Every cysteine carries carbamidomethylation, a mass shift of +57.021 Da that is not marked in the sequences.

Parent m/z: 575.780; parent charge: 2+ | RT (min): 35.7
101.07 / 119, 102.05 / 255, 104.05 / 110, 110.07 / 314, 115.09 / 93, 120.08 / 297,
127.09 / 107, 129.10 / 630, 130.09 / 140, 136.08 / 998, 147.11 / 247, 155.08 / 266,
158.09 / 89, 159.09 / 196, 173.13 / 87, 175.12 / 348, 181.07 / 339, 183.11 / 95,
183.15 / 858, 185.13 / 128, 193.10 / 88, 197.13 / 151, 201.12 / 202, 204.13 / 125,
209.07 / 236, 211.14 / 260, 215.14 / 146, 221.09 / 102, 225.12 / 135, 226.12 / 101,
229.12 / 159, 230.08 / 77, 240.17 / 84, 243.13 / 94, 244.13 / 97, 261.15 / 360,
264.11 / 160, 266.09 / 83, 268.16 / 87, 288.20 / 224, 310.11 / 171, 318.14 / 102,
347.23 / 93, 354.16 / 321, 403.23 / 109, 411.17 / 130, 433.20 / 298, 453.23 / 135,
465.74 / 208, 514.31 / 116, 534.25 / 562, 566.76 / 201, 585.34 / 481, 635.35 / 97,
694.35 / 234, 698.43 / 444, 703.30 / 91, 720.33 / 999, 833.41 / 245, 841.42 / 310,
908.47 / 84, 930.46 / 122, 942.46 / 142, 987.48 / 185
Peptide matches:
#1 YGPIWTGDNK: 99%
Mods: none
Cleavages seen: 8 of 9
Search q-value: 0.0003
Protein: Neutral alpha-glucosidase AB (LOC116288965, A0A6P8HGI2)
Position in protein: 450-459
Precursor neutral mass: 1149.545 Da
Stretches of unproven order: G7-D8
What each peak is: y(1)-H2O = 129.10 | y(1)-NH3 = 130.09 | imm Y = 136.08 | y(1) = 147.11 | imm W = 159.09 | a(2) = 193.10 | b(2) = 221.09 | y(2)-NH3 = 244.13 | y(2) = 261.15 | GPI internal = 268.16 | b(3) = 318.14 | y(4) = 433.20 | y(8)++ = 465.74 | y(5) = 534.25 | y(6)-NH3 = 703.30 | y(6) = 720.33 | y(7) = 833.41 | y(8) = 930.46 | y(9) = 987.48

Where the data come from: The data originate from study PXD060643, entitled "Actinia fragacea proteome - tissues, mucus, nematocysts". Organism: Actinia fragacea. Experimental condition: extract: SDT buffer protein extract, trypsin digest. For digestion, trypsin was used. MS/MS acquired on Q Exactive HF.